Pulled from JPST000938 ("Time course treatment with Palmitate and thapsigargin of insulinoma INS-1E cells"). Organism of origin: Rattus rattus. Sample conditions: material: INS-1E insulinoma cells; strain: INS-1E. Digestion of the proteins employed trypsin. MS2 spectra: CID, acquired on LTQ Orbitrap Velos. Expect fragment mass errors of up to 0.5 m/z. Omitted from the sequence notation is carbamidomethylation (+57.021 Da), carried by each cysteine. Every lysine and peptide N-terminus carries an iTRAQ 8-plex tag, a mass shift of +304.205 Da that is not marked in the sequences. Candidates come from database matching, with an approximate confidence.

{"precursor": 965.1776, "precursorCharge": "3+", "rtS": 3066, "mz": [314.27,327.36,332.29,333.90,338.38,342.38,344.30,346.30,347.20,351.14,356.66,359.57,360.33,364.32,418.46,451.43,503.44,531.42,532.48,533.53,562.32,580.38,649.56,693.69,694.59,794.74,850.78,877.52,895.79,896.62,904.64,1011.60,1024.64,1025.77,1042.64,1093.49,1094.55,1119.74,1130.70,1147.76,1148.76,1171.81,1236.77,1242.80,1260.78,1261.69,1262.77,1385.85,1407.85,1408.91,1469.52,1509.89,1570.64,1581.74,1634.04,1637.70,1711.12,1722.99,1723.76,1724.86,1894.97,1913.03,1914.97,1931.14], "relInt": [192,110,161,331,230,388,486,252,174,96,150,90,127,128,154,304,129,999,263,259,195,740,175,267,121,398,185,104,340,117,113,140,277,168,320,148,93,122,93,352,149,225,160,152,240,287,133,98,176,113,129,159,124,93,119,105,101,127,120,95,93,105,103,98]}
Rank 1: LIPEM(+15.99)DQIFTDVEM(+15.99)TTLEK [90%]
Mods: oxidation on M5 and oxidation on M14 | Molecular formula: C113[13C]14H209N27[15N]2O42S2 | Monoisotopic mass: 2892.4962 Da | Share of listed intensity explained: 51% | Backbone bonds with an ion: 13 of 18 | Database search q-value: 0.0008 | From protein: Hypoxia up-regulated protein 1 (Hyou1, Q63617) | Observed mass: 2892.511 Da | Residues the ladder does not order: P3-M5, D6-Q7, D11-V12, T16-L17
Matched peaks:
mz,ion
418.46,b1
451.43,y1
503.44,a2
531.42,b2
532.48,b2 isotope
580.38,y2
693.69,y3 or y9^2
794.74,y4
895.79,y5
896.62,y5 isotope
904.64,b5
1024.64,y6-H2O
1025.77,y6-H2O isotope
1042.64,y6
1119.74,a7
1130.70,b7-NH3
1147.76,b7
1148.76,b7 isotope
1171.81,y7
1242.80,b8-H2O
1260.78,b8
1385.85,y9
1407.85,b9
1408.91,b9 isotope
1634.04,y11
1722.99,b12